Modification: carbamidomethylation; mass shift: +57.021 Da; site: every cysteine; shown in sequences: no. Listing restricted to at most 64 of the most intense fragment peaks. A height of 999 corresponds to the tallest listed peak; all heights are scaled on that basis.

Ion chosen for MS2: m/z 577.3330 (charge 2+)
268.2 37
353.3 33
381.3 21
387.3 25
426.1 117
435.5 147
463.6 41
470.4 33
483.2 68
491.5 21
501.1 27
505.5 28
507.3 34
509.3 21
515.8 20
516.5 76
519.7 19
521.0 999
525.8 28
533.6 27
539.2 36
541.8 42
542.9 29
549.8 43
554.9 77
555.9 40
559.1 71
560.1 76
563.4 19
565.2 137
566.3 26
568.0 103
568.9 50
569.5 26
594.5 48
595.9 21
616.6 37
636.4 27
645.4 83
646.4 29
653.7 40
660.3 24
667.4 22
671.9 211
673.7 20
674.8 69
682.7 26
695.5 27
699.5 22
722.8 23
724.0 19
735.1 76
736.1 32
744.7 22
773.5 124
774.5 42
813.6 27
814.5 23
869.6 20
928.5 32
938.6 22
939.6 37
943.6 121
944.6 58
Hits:
#1 LPGLQEELVR (confident)
Modified residues: none | Chemical formula: C51H88N14O16 | Calculated monoisotopic mass: 1152.6503 Da | Precursor error: +1.0 ppm | Explained intensity: 43% | Bond coverage: 6 of 9 | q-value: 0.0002 | From protein: Fibronectin type III-like domain-containing protein (CHLRE_03g200655v5, A0A2K3DZN1) | Residues: 838-847 | Protein's organism: Chlamydomonas reinhardtii | Precursor neutral mass: 1152.651 Da
Fragment matches:
268.2 37 b(3)
353.3 33 a(4)
381.3 21 b(4)
387.3 25 y(3)
426.1 117 ?
435.5 147 ?
463.6 41 ?
470.4 33 ?
483.2 68 ?
491.5 21 ?
501.1 27 ?
505.5 28 ?
507.3 34 ?
509.3 21 b(5)
515.8 20 ?
516.5 76 ?
519.7 19 ?
521.0 999 y(9)^2
525.8 28 ?
533.6 27 ?
539.2 36 ?
541.8 42 ?
542.9 29 ?
549.8 43 ?
554.9 77 ?
555.9 40 ?
559.1 71 ?
560.1 76 ?
563.4 19 ?
565.2 137 ?
566.3 26 ?
568.0 103 precursor-H2O^2
568.9 50 ?
569.5 26 ?
594.5 48 ?
595.9 21 ?
616.6 37 ?
636.4 27 ?
645.4 83 y(5)
646.4 29 y(5) 13C
653.7 40 ?
660.3 24 ?
667.4 22 ?
671.9 211 ?
673.7 20 ?
674.8 69 ?
682.7 26 ?
695.5 27 ?
699.5 22 ?
722.8 23 ?
724.0 19 ?
735.1 76 ?
736.1 32 ?
744.7 22 ?
773.5 124 y(6)
774.5 42 y(6) 13C
813.6 27 ?
814.5 23 ?
869.6 20 y(7)-NH3
928.5 32 ?
938.6 22 ?
939.6 37 ?
943.6 121 y(8)
944.6 58 y(8) 13C

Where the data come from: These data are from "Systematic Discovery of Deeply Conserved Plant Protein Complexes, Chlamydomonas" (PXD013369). Biological source: Chlamydomonas reinhardtii. The sample: run type: fraction series; strain: UTEX 2337 (cell wall-less); material: whole cells; extract: nuclear extract (CelLytic PN kit); method: size exclusion fractionation (BioSep-SEC-s4000), Orbitrap Fusion; fraction: 27. Proteins were proteolysed with trypsin. Fragment masses are of low resolution, good to about 0.5 m/z.